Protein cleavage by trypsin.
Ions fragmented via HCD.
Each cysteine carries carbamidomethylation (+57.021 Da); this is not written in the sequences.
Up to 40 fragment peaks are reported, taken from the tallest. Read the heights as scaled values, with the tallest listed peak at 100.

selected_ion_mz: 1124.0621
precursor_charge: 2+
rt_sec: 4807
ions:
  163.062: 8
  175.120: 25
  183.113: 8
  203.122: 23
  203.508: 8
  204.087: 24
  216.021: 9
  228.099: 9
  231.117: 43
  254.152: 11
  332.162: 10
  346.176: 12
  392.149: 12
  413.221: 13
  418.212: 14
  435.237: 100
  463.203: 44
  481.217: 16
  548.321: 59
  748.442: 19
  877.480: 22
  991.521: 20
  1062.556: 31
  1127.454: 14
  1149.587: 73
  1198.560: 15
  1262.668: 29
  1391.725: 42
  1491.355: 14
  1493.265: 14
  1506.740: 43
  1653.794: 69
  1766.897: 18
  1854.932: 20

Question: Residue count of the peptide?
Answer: It contains 19 residues.

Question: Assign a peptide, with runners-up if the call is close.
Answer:
  MVYSIFDELSANETVLPYR (confidence 0.99)

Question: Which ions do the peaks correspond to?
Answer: 175.120 is y1, 435.237 is y3, 548.321 is y4, 748.442 is y6, 877.480 is y7, 991.521 is y8, 1062.556 is y9, 1149.587 is y10, 1262.668 is y11, 1391.725 is y12, 1506.740 is y13, 1653.794 is y14, 1766.897 is y15, 231.117 is b2, 481.217 is b4, 418.212 is y3-NH3, 463.203 is b4-H2O, 203.122 is a2, 392.149 is internal FDE

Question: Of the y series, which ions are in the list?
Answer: y1, y3, y4, y6, y7, y8, y9, y10, y11, y12, y13, y14 and y15.

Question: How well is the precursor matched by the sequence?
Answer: Computed m/z 1124.0537, giving +7.4 ppm error.